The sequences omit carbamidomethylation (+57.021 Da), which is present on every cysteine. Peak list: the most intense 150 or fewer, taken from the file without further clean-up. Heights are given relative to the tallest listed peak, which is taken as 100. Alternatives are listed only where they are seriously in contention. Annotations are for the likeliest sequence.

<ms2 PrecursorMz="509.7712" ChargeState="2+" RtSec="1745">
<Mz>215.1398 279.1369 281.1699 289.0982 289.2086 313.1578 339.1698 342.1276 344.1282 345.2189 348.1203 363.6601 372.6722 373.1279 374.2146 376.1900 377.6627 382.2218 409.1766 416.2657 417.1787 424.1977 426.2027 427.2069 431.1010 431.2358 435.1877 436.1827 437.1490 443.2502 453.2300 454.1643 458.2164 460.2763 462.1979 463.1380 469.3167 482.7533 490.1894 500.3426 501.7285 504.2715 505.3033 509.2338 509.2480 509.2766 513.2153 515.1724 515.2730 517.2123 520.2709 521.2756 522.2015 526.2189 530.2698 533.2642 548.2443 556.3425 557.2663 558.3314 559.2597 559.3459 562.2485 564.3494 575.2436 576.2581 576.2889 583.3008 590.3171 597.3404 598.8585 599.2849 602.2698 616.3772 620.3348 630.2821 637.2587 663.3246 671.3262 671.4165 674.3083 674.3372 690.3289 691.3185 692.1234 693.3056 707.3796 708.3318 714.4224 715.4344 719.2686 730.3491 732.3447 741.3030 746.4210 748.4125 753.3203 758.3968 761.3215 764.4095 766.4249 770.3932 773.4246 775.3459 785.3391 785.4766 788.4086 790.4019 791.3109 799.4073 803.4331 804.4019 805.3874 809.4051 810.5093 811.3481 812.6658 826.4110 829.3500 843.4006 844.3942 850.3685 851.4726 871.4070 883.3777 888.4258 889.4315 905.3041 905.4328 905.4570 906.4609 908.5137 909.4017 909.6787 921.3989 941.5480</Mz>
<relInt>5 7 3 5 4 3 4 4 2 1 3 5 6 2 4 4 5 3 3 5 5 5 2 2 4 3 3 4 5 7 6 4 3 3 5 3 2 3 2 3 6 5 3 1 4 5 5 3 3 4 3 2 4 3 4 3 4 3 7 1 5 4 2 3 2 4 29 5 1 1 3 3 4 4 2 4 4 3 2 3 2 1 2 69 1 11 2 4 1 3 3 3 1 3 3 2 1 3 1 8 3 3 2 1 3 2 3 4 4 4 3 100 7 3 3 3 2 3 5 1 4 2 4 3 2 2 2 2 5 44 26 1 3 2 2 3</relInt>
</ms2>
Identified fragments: 416.2657 y3 +QLR, 576.2889 y4 +C, 691.3185 y5 +D, 804.4019 y6 +L, 905.4570 y7 +T, 453.2300 y7++, 215.1398 b2 +IT, 443.2502 b4 +LD, 559.2597 y4-NH3, 888.4258 y7-NH3, 826.4110 b7-H2O, 289.0982 internal CQ, 906.4609 y7 isotope
Leading candidate: ITLDCQLR 0.99
Modified residues: only the fixed ones; Molecular formula: C42H75N13O14S; Theoretical neutral mass: 1017.5277 Da; Error: +0.1 ppm; Explained intensity: 43%; Bonds covered: 5 of 7; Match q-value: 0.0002; From protein: CBS pair-family sensor histidine kinase/receiver domain protein (CCNA_03265, A0A0H3CCV4); Taxon: Caulobacter vibrioides; Observed mass: 1017.528 Da; Order not fixed by the main ion series: Q6-R8

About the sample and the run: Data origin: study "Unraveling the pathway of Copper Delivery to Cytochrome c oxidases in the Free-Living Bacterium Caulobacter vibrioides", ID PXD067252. This one is from Caulobacter vibrioides NA1000. Sample details: strain: NA1000; material: whole cells. Peptides were generated by digestion with trypsin. The experiment used timsTOF Pro as its mass spectrometer.